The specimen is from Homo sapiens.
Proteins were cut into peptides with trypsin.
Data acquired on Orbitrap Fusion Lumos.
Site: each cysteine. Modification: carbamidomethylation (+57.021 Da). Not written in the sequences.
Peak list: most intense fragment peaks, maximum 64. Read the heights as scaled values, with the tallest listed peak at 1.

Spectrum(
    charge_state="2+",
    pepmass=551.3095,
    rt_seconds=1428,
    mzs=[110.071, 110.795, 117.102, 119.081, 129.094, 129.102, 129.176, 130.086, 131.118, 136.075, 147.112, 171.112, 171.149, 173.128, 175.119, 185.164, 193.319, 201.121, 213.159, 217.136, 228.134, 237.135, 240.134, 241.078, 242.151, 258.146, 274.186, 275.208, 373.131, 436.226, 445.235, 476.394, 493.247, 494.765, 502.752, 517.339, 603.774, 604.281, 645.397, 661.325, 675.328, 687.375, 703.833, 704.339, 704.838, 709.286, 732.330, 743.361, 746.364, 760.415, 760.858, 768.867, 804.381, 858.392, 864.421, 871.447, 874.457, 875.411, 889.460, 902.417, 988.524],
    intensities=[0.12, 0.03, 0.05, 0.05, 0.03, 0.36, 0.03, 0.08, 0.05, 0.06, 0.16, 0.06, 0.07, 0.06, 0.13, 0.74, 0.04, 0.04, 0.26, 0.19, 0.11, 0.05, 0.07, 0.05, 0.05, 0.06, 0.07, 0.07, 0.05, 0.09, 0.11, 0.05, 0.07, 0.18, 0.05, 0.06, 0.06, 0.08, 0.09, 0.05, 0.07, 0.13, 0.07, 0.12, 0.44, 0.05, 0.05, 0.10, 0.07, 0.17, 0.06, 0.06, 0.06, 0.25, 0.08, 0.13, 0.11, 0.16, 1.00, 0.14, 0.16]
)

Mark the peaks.
y1+ +K at 147.11 | y4+ +EKL at 517.34 | y5+ +Q at 645.40 | y6+ +D at 760.42 | y7+ +E at 889.46 | y7++ at 445.24 | y8+ +V at 988.52 | y8++ at 494.77 | b2+ +LV at 213.16 | y1-H2O+ at 129.10 | y1-NH3+ at 130.09 | y7-H2O+ at 871.45 | y7-H2O++ at 436.23 | a2+ at 185.16 | internal EK-H2O at 240.13 | internal EK at 258.15

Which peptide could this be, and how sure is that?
{"LVEDQEKLK": 0.99}